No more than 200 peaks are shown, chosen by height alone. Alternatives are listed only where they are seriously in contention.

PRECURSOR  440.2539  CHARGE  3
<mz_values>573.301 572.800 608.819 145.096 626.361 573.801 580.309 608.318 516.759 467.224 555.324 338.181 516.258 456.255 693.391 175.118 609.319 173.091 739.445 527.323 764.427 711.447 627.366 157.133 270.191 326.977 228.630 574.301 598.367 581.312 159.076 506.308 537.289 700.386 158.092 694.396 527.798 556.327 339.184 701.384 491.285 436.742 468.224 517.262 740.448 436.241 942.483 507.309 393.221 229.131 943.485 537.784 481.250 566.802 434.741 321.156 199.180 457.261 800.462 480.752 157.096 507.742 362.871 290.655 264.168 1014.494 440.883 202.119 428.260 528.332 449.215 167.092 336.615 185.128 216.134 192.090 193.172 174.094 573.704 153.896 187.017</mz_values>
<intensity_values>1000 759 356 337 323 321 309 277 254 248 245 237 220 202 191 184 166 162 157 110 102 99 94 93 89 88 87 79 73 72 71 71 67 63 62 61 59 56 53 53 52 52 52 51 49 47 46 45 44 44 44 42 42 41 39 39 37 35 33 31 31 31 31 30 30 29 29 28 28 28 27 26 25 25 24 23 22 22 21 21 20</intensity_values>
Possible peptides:
- RIE[Carbamidomethyl]VALIEYR: likely
- [Carbamidomethyl]-RIEVALIEYR: unlikely
Neutral mass: 1317.740 Da
Ion assignments, taking the likeliest candidate:
158.092,y1-NH3
175.118,y1
228.630,b3 2+
229.131,b3 2+ iso1
270.191,b2
290.655,y4 2+
321.156,y2-NH3
338.181,y2
339.184,y2 iso1
428.260,a3
449.215,y3-H2O
456.255,b3
457.261,b3 iso1
467.224,y3
468.224,y3 iso1
491.285,b8 2+
555.324,b4
556.327,b4 iso1
580.309,y4
581.312,y4 iso1
598.367,a5
626.361,b5
627.366,b5 iso1
693.391,y5
694.396,y5 iso1
711.447,a6
739.445,b6
740.448,b6 iso1
764.427,y6

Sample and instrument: The analysed material came from Arabidopsis thaliana. Protease: trypsin.